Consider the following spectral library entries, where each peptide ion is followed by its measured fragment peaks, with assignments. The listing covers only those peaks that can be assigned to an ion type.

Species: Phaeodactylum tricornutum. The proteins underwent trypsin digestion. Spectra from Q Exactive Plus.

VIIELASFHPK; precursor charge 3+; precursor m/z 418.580
(102.05, 8.5) <imm(E)>
(110.07, 54.1) <imm(H)>
(120.08, 100.0) <imm(F)>
(129.10, 19.6) <y1-H2O+>
(130.09, 12.1) <y1-NH3+>
(147.11, 15.8) <y1+>
(185.16, 42.4) <a2+>
(191.12, 7.8) <y3++>
(213.16, 15.0) <b2+>
(244.16, 17.5) <y2+>
(372.16, 7.2) <int(SFH)>
(443.20, 6.4) <int(ASFH)>
(528.29, 6.9) <y4+>
(686.36, 11.9) <y6+>
(799.44, 8.9) <y7+>
Match confidence: 99%

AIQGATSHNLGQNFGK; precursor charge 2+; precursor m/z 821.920
(120.08, 44.0) <imm(F)>
(129.10, 75.1) <y1-H2O+>
(130.09, 10.9) <y1-NH3+>
(147.11, 31.1) <y1+>
(157.13, 60.9) <a2+>
(185.13, 24.9) <b2+>
(186.12, 10.1) <y2-H2O+>
(204.13, 84.9) <y2+>
(257.12, 11.0) <int(QGA)>
(351.20, 24.7) <y3+>
(465.24, 12.8) <y4+>
(524.28, 100.0) <b6-H2O+>
(633.30, 9.1) <y6-NH3+>
(650.32, 40.4) <y6+>
(665.83, 9.1) <y13++>
(720.85, 11.3) <y14-H2O++>
(721.34, 53.1) <y14-NH3++>
(729.86, 9.4) <y14++>
(763.40, 9.1) <y7+>
(813.40, 26.2) <precursor-NH3++>
(877.45, 24.5) <y8+>
(1084.52, 11.2) <y10-NH3+>
(1101.53, 25.1) <y10+>
(1178.58, 9.7) <b12+>
(1330.65, 28.4) <y13+>
Match confidence: 99%

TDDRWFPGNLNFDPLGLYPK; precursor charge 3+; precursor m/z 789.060
(183.15, 12.7) <int(PL-CO)>
(200.14, 10.4) <int(NL-CO)>
(211.14, 7.4) <int(PL)>
(213.09, 6.9) <int(DP)>
(226.15, 14.7) <y2-H2O+>
(228.13, 13.1) <int(NL)>
(234.12, 8.4) <int(NF-CO)>
(244.17, 77.8) <y2+>
(262.12, 7.2) <int(NF)>
(268.16, 18.1) <int(PLG)>
(269.12, 59.9) <int(PGN)>
(381.25, 18.8) <int(PLGL)>
(382.21, 19.5) <int(PGNL)>
(383.19, 7.6) <int(DPLG)>
(394.24, 13.0) <y7++>
(407.23, 41.4) <y3+>
(488.21, 18.5) <b4+>
(544.31, 24.9) <int(PLGLY)>
(545.24, 7.5) <b9++>
(601.78, 10.1) <b10++>
(605.28, 16.4) <int(DRWF)>
(674.29, 18.0) <b5+>
(690.42, 9.7) <y6+>
(793.36, 42.4) <a6+>
(821.35, 100.0) <b6+>
(902.49, 28.7) <y8+>
(975.43, 22.1) <b8+>
(1049.57, 21.9) <y9+>
(1061.48, 8.6) <a9+>
(1089.47, 60.5) <b9+>
(1163.61, 20.0) <y10+>
(1174.56, 16.7) <a10+>
(1202.55, 9.0) <b10+>
(1316.60, 11.5) <b11+>
(1578.69, 6.1) <b13+>
Match confidence: 99%